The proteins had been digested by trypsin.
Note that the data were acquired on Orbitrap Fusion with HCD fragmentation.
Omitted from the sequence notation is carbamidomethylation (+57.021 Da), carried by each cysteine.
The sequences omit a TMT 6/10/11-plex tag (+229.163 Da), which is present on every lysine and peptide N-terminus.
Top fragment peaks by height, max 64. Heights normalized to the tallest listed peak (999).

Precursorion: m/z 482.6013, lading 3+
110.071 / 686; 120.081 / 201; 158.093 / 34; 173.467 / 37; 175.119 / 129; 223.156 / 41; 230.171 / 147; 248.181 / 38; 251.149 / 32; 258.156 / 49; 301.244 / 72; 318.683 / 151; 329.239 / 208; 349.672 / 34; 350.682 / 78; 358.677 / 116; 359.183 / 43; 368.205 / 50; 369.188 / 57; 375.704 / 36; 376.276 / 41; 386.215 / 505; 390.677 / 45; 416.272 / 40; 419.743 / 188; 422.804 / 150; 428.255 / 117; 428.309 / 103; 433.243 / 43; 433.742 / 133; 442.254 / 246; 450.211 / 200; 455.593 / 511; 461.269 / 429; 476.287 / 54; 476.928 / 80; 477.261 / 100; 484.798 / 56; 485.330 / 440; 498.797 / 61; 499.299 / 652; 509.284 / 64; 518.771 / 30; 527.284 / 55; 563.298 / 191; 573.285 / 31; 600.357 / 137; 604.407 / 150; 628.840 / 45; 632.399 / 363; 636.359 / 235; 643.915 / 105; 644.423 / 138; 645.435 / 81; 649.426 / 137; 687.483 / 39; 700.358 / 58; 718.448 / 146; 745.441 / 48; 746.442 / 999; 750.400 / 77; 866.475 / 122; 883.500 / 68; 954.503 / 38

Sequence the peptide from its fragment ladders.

The precursor appears at m/z 482.6013 with charge 3+; its neutral mass is 1444.782 Da.

y fragments, read from the C-terminus, starting with one water and one proton (19.018):
y1 175.119: +156.101 = R
y3 450.211: +275.092 = perhaps M(+15.99) + Q (order unknown)
y4 563.298: +113.087 = L/I
y5 700.358: +137.060 = H
What is left from the last y ion to MH+: 745.43 = a gap, left open

With a proton (1.007) as the starting point, the b ladder from the N-terminus reads:
b1 329.239: +328.232 = V with the terminal +229.16
b2 428.309: +99.070 = V
b3 485.330: +57.021 = G
b4 632.399: +147.069 = F
b5 746.442: +114.043 = N
b6 883.500: +137.058 = H

Partial sequence: VVGFNHL{275.092}R. Each L may be isoleucine.

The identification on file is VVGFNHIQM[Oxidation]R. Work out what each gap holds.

275.092 Da is QM[Oxidation], whose residues add up to 275.094.
Whole peptide: calculated 1444.781 Da, measured 1444.782.

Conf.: 99%
Interpreted peaks:
immonium H: 110.071
immonium F: 120.081
y(1)-17: 158.093
y(1): 175.119
int(HI-28): 223.156
whole tag: 230.171
int(HI): 251.149
y(2)-64: 258.156
a(1): 301.244
y(5)-64^2: 318.683
b(1): 329.239
y(5)^2: 350.682
y(3)-64: 386.215
b(2): 428.309
b(6)-17^2: 433.742
b(6)^2: 442.254
y(3): 450.211
p-64^3: 461.269
p-17^3: 476.928
p-17^3 13C: 477.261
b(3): 485.330
b(7)^2: 498.797
y(4)-64: 499.299
y(4): 563.298
a(4): 604.407
b(4): 632.399
y(5)-64: 636.359
y(5): 700.358
a(5): 718.448
b(5): 746.442
y(6)-64: 750.400
b(6)-17: 866.475
b(6): 883.500